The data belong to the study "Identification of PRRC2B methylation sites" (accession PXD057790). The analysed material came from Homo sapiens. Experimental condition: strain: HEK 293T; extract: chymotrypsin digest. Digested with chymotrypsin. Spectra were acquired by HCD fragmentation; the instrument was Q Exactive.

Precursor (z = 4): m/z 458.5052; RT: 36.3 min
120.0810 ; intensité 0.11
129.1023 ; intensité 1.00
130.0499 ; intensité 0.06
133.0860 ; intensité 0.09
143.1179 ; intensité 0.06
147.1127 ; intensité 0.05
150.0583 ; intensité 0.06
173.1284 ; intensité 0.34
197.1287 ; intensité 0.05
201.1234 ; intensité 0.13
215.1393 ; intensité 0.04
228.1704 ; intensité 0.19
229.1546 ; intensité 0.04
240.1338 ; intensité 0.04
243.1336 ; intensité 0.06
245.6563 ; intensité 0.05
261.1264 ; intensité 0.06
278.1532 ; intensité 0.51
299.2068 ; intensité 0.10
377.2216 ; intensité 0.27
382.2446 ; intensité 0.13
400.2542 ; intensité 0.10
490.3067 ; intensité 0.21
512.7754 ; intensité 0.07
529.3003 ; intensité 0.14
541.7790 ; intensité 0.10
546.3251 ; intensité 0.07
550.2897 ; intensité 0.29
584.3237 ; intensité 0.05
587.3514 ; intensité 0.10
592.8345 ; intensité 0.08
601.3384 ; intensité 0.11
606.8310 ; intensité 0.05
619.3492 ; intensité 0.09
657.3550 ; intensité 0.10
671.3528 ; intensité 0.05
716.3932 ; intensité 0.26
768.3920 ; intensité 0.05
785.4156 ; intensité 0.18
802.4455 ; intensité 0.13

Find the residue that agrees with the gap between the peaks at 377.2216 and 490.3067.
With a residue mass of 113.0841, leucine or isoleucine (L/I) matches the gap of 113.0851.

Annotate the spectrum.
150.06 y1 +M, 278.15 y2 +K, 377.22 y3 +V, 490.31 y4 +I, 245.66 y4^2, 619.35 y5 +E, 299.21 b3 +KGI, 400.25 b4 +T, 529.30 b5 +E, 657.36 b6 +Q, 785.42 b7 +Q, 550.29 b10^2 +KEG, 606.83 b11^2 +L, 671.35 b12^2 +E, 261.13 y2-17, 601.34 y5-18, 382.24 b4-18, 768.39 b7-17, 512.78 b9-18^2, 541.78 b10-17^2, 197.13 int IT-18, 215.14 int IT, 228.17 int VK, 243.13 int LE

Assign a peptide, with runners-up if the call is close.
  KGITEQQKEGLEIVKM: 99%

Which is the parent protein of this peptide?
X-ray repair cross-complementing protein 5 (XRCC5, P13010), residues 195 to 210.

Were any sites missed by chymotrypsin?
The peptide has 1, after L11.